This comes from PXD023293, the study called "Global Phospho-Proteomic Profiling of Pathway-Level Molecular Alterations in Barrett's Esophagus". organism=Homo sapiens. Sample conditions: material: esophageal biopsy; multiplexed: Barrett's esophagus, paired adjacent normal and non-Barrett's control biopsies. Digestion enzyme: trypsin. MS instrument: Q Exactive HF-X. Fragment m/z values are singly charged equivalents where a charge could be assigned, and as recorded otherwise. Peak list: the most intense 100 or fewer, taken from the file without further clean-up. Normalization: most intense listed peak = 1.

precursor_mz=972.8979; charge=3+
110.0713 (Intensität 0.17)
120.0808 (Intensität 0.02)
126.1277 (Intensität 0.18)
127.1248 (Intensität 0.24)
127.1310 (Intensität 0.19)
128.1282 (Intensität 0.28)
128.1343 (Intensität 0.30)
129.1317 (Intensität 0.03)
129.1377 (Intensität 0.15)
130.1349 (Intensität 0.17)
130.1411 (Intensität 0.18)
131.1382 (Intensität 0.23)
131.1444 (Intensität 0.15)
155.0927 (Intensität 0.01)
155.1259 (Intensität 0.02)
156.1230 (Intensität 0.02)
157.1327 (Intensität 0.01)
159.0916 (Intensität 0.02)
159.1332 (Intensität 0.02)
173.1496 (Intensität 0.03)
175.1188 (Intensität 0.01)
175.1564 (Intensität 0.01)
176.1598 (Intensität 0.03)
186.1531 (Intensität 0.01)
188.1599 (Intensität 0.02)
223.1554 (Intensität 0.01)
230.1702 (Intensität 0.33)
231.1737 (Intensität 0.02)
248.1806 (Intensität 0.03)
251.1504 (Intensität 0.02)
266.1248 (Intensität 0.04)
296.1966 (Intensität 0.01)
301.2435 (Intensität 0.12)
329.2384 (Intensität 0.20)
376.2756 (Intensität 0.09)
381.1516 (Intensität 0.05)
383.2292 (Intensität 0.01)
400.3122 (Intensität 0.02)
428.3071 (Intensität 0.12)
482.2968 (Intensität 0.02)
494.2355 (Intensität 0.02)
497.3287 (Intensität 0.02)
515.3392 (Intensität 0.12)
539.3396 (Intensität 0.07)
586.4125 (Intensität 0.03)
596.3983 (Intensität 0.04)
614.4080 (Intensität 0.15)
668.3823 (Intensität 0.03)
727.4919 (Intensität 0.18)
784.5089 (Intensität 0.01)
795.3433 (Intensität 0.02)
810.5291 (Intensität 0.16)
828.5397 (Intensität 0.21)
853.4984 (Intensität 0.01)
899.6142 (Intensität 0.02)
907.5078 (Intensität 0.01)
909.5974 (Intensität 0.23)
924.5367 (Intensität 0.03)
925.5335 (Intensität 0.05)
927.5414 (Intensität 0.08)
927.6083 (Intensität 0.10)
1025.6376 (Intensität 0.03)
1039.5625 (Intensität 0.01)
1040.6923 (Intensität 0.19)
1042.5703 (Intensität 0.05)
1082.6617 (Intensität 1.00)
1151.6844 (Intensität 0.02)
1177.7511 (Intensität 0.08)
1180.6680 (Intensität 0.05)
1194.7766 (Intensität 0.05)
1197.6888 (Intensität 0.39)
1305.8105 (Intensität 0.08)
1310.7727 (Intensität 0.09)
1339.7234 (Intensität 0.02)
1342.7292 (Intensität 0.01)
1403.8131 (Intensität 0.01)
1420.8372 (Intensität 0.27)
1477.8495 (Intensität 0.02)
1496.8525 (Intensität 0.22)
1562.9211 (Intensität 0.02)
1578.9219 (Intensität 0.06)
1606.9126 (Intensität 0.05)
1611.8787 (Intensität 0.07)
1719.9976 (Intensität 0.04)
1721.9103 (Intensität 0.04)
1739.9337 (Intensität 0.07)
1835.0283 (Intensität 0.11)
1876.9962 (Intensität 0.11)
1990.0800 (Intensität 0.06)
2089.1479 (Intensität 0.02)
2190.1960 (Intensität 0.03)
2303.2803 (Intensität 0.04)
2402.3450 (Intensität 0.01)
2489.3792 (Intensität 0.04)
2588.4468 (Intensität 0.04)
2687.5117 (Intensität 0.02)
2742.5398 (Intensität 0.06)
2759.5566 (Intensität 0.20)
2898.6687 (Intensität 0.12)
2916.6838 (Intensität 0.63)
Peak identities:
| m/z | ion |
|---|---|
| 376.2756 | y1 |
| 539.3396 | y2 |
| 668.3823 | y3 |
| 1025.6376 | y4 |
| 1082.6617 | y5 |
| 1197.6888 | y6 |
| 1310.7727 | y7 |
| 1496.8525 | y8 |
| 1611.8787 | y9 |
| 1739.9337 | y10 |
| 1876.9962 | y11 |
| 1990.0800 | y12 |
| 2089.1479 | y13 |
| 2190.1960 | y14 |
| 2303.2803 | y15 |
| 2402.3450 | y16 |
| 2489.3792 | y17 |
| 2588.4468 | y18 |
| 329.2384 | b1 |
| 428.3071 | b2 |
| 515.3392 | b3 |
| 614.4080 | b4 |
| 727.4919 | b5 |
| 828.5397 | b6 |
| 927.6083 | b7 |
| 1040.6923 | b8 |
| 1177.7511 | b9 |
| 1305.8105 | b10 |
| 1420.8372 | b11 |
| 1606.9126 | b12 |
| 1719.9976 | b13 |
| 1835.0283 | b14 |
| 1180.6680 | y6-NH3 |
| 497.3287 | b3-H2O |
| 596.3983 | b4-H2O |
| 810.5291 | b6-H2O |
| 909.5974 | b7-H2O |
| 1403.8131 | b11-NH3 |
| 301.2435 | a1 |
| 400.3122 | a2 |
| 586.4125 | a4 |
| 899.6142 | a7 |
| 1578.9219 | a12 |
| 2916.6838 | p |
| 223.1554 | internal LH-CO |
| 251.1504 | internal LH |
| 266.1248 | internal HQ |
| 381.1516 | internal HQD |
| 494.2355 | internal LHQD |
| 110.0713 | H immonium |
| 159.0916 | W immonium |
| 230.1702 | intact tag |
| 126.1277 | tag reporter |
| 127.1248 | tag reporter |
| 127.1310 | tag reporter |
| 128.1282 | tag reporter |
| 128.1343 | tag reporter |
| 129.1317 | tag reporter |
| 129.1377 | tag reporter |
| 130.1349 | tag reporter |
| 130.1411 | tag reporter |
| 131.1382 | tag reporter |
| 131.1444 | tag reporter |
| 231.1737 | intact tag isotope |
Best candidate: [TMT6plex]-VVSVLTVLHQDWLN[Deamidated]GK[TMT6plex]EYK[TMT6plex], probability 0.99
Modified residues: a TMT 6/10/11-plex tag on the N-terminus, deamidation on N14, a TMT 6/10/11-plex tag on K16 and a TMT 6/10/11-plex tag on K19 | Elemental formula: C127[13C]12H221N28[15N]3O36 | Calculated mass: 2915.6729 Da | Error: -0.4 ppm | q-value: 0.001 | Residues whose order the peaks leave open: none